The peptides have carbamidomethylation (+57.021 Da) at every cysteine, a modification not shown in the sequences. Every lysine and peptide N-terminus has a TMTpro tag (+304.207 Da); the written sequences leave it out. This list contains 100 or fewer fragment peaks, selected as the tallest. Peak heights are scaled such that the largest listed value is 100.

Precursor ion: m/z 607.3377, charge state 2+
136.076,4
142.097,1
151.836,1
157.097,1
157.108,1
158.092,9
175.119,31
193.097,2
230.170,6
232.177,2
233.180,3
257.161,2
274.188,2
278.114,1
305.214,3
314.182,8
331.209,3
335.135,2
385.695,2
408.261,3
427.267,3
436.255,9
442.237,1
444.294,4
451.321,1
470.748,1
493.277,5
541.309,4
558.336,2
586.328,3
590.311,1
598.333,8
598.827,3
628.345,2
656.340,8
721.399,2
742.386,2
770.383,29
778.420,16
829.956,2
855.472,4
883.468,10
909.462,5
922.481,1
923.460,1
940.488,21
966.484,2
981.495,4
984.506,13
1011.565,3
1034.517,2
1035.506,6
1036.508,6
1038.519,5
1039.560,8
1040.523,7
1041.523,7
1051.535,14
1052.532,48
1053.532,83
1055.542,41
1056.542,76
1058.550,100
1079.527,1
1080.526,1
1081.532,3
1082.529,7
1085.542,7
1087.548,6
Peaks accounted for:
y1 175.12
y2 274.19
y3 331.21
y4 444.29
y5 558.34
y6 721.40
y7 778.42
b1 436.26
b2 493.28
b3 656.34
b4 770.38
b5 883.47
b6 940.49
b7 1039.56
y1-H2O 157.11
y1-NH3 158.09
y2-NH3 257.16
y3-NH3 314.18
y4-NH3 427.27
y5-NH3 541.31
b6-H2O 922.48
b6-NH3 923.46
a1 408.26
a3 628.35
a4 742.39
a5 855.47
a7 1011.57
parent-H2O^2 598.33
parent-NH3^2 598.83
internal-GYN 335.14
Imm-Y 136.08
cleaved tag 305.21
Candidate sequences:
#1 MGYNIGVR (prob. 99%)
Elemental formula: C47[13C]7H89N13[15N]2O14S
Precursor mass error: -0.1 ppm
Explained intensity: 31%
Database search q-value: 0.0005
Order not fixed by the main ion series: none

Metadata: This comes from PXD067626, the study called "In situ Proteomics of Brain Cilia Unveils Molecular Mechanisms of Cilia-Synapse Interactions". Sample source (organism): Mus musculus. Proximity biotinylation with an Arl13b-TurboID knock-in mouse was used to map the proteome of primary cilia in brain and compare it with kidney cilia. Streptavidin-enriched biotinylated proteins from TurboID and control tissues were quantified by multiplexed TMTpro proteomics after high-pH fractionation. Digestion enzyme: trypsin. Fragmentation: HCD.